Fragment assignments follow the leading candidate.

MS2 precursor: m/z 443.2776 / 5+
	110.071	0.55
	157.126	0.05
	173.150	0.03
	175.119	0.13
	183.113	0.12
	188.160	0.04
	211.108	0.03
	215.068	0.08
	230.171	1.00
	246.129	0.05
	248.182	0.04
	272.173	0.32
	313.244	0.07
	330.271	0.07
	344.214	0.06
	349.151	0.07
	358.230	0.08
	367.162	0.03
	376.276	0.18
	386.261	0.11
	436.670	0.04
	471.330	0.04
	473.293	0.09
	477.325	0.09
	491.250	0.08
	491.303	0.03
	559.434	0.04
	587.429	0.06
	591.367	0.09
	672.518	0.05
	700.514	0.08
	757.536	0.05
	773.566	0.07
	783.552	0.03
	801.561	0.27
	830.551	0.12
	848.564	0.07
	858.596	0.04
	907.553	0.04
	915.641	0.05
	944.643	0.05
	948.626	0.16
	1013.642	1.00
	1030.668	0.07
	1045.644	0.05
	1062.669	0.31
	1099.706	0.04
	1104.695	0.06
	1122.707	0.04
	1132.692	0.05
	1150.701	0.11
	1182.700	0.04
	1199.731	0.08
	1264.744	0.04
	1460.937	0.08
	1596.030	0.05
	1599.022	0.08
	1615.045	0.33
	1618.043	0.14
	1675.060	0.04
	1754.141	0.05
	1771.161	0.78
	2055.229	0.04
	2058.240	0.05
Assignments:
110.071,immonium H
230.171,cleaved tag
376.276,y1
477.325,y2
559.434,a1
587.429,b1
591.367,y3
672.518,a2
700.514,b2
773.566,a3
783.552,b3-H2O
801.561,b3
948.626,y4
1013.642,b5
1045.644,y5-NH3
1062.669,y5
1122.707,a6
1132.692,b6-H2O
1150.701,b6
1182.700,y6-NH3
1199.731,y6
1264.744,b7
Top hit: [TMT6plex]-K[TMT6plex]LTPDHNK[TMT6plex]NTK[TMT6plex], probability 0.99
Mods: a TMT 6/10/11-plex tag on the N-terminus, a TMT 6/10/11-plex tag on K1, a TMT 6/10/11-plex tag on K8 and a TMT 6/10/11-plex tag on K11; Calculated mass: 2211.3511 Da; Precursor mass error: +0.2 ppm; Matched intensity: 53%; Bonds covered: 9 of 10; Neutral mass: 2211.352 Da

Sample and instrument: The sample was taken from Homo sapiens. Sample details: strain: iPSC line with NKX2-1 GFP and SFTPC tdTomato reporters; material: iPSC-derived alveolar epithelial type 2 cells; genotype: doxycycline-inducible KRAS G12D in AAVS1; extract: whole proteome; tmt mix: doxycycline vs vehicle. Digestion: trypsin. Mass spectrometer used: Q Exactive HF-X. Processing: isotope clusters collapsed and converted to charge 1; other peaks left as measured.